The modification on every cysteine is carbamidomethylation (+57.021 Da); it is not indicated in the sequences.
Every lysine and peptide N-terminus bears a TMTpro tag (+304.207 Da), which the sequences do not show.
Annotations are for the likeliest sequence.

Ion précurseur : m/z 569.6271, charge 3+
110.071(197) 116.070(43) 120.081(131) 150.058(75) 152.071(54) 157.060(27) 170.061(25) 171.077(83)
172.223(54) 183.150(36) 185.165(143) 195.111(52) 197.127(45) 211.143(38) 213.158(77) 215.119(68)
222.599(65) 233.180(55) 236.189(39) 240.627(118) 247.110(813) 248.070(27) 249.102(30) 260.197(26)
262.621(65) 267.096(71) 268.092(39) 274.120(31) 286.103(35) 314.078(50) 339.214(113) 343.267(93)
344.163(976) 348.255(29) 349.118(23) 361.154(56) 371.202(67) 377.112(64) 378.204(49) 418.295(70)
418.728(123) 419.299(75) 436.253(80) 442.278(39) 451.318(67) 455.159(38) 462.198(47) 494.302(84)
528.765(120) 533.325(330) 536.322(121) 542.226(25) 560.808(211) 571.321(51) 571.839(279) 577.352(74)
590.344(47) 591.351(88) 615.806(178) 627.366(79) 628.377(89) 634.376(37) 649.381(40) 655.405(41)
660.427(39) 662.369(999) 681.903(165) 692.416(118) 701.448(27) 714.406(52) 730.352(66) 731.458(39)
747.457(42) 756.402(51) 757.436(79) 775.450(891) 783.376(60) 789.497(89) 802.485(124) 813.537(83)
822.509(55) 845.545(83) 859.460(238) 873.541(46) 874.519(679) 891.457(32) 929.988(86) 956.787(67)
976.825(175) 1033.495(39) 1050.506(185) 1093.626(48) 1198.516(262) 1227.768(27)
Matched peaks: 150.058 = y1 | 247.110 = y2 | 344.163 = y3 | 533.325 = b2 | 662.369 = b3 | 775.450 = b4 | 874.519 = b5 | 542.226 = y5-H2O | 757.436 = b4-H2O | 634.376 = a3 | 747.457 = a4 | 185.165 = internal-IV-CO | 195.111 = internal-PP | 213.158 = internal-IV | 248.070 = internal-CS | 274.120 = internal-LC | 361.154 = internal-LCS | 377.112 = internal-CSE
Sequence: DLEIVLCSEPPM
Match probability: 0.98
Modifications: only the fixed ones | Elemental formula: C68[13C]7H124N14[15N]2O24S2 | Calculated mass: 1705.8591 Da | Mass error: +0.2 ppm | Share of listed intensity explained: 47% | Bond coverage: 7 of 11 | Protein's organism: Homo sapiens

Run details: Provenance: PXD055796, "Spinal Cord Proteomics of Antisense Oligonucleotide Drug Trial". The sample derives from Homo sapiens. Sample details: run type: fraction series; material: spinal cord tissue; extract: high-pH reversed-phase peptide fraction; fraction: 62. The sample was digested using trypsin. Instrument: Orbitrap Astral, HCD.